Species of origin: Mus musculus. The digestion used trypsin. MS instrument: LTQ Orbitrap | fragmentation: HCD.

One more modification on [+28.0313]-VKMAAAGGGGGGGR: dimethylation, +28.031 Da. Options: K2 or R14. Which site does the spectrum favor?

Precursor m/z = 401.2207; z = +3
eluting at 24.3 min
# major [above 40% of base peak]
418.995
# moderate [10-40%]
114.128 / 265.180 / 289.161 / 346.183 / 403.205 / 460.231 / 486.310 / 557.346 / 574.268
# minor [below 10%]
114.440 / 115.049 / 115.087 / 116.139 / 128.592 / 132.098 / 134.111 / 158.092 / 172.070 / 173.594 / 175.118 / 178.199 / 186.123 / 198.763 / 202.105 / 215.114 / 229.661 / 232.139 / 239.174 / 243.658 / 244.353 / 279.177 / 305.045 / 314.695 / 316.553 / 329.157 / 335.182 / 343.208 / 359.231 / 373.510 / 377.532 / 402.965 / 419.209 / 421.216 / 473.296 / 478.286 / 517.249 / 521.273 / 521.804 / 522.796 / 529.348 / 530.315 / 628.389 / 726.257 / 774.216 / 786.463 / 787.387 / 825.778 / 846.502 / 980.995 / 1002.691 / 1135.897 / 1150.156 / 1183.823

It is K2, and not R14, that fits y_5 at 403.205, b_5 at 557.346 and y_8 at 574.268. Modification site K2, peptide [+28.0313]-VK[+28.0313]MAAAGGGGGGGR.

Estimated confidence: 0.90
Marked peaks: [(158.092, "y_1-NH3"), (172.070, "internal GGG"), (173.594, "y_4++"), (175.118, "y_1"), (202.105, "y_5++"), (215.114, "y_2-NH3"), (232.139, "y_2"), (243.658, "b_4++"), (279.177, "b_5++"), (289.161, "y_3"), (314.695, "b_6++"), (329.157, "y_4-NH3"), (343.208, "b_7++"), (346.183, "y_4"), (403.205, "y_5"), (460.231, "y_6"), (486.310, "b_4"), (517.249, "y_7"), (529.348, "a_5"), (557.346, "b_5"), (574.268, "y_8"), (628.389, "b_6"), (787.387, "y_11")]